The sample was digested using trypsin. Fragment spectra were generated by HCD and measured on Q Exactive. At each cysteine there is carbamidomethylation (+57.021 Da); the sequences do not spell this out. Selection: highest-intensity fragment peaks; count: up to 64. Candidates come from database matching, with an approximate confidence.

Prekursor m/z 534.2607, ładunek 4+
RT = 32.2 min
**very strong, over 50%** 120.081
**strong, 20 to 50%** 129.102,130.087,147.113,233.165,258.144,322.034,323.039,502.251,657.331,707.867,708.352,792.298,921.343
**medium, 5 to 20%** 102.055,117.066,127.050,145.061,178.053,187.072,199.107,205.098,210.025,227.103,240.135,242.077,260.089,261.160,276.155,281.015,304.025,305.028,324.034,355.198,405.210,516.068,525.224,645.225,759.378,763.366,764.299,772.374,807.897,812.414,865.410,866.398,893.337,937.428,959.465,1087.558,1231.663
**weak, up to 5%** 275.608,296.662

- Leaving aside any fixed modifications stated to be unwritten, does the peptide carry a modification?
  Negative.

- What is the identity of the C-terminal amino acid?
  Lysine [K].

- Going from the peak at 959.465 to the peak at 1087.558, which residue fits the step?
  Subtraction gives 128.093, which matches the residue mass of lysine (K) (128.095).

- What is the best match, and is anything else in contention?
  LFGSDAETPEKAEEKPEEK
Est. probability: 99%

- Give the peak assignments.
  102.06 imm. E
117.07 int. GS-CO
120.08 imm. F
127.05 int. GS-H2O
129.10 y1-H2O
130.09 y1-NH3
145.06 int. GS
147.11 y1
187.07 int. DA
199.11 int. TP
205.10 int. FG
227.10 int. PE
233.17 a2
242.08 int. GSD-H2O
258.14 y2-H2O
260.09 int. GSD
261.16 b2
276.16 y2
355.20 int. PEK
405.21 b4
502.25 y4
657.33 y11++
707.87 y12++
759.38 y6
763.37 y13-H2O++
772.37 y13++
807.90 y14++
865.41 b16++
937.43 y17++
959.47 y8
1087.56 y9

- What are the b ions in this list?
  b2, b4 and b16.

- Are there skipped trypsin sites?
  1 left uncut: after K11.

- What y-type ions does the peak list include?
  y1, y2, y4, y6, y8, y9, y11, y12, y13, y14 and y17.

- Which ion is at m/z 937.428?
  Identity of m/z 937.428: y17++ - the last 17 residues (GSDAETPEKAEEKPEEK), charge 2+.